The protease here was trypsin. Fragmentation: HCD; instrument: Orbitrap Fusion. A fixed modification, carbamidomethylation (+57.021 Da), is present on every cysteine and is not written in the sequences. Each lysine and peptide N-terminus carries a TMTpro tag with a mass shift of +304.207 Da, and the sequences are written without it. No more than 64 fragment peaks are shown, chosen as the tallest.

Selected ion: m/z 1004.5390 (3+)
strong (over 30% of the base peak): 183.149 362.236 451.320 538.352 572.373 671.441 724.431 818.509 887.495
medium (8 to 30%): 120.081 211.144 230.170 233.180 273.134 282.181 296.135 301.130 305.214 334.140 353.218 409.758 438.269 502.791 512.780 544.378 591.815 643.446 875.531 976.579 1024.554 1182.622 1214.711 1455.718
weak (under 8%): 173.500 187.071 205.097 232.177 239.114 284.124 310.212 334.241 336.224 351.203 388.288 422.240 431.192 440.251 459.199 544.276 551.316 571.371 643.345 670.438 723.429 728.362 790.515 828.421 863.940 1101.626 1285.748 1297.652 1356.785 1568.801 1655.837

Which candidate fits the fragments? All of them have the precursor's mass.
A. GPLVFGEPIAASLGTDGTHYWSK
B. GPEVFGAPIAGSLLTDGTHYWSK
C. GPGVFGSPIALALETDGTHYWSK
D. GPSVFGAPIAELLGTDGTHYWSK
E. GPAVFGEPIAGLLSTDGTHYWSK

A - GPLVFGEPIAASLGTDGTHYWSK. Tally of matched b and y ions: 24 for A, 10 for B, 10 for C, 13 for D and 10 for E.

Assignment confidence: very high
Peak assignments:
120.081 → imm. F
183.149 → PL-CO internal
187.071 → GE internal
205.097 → FG internal
211.144 → PL internal
239.114 → TH internal
273.134 → HY-CO internal
282.181 → PIA internal
284.124 → GEP internal
296.135 → GTH internal
301.130 → HY internal
305.214 → whole tag
310.212 → PLV internal
334.140 → FGE internal
334.241 → a1
353.218 → PIAA internal
362.236 → b1
431.192 → FGEP internal
440.251 → PIAAS internal
451.320 → y1
459.199 → GTHY internal
512.780 → y5^2
538.352 → y2
544.378 → a3
572.373 → b3
591.815 → y7^2
643.345 → PLVFGE internal
643.446 → a4
671.441 → b4
724.431 → y3
728.362 → y10^2
790.515 → a5
818.509 → b5
828.421 → y12^2
863.940 → y13^2
875.531 → b6
887.495 → y4
1024.554 → y5
1101.626 → b8
1182.622 → y7
1214.711 → b9
1285.748 → b10
1297.652 → y8
1356.785 → b11
1455.718 → y10
1568.801 → y11
1655.837 → y12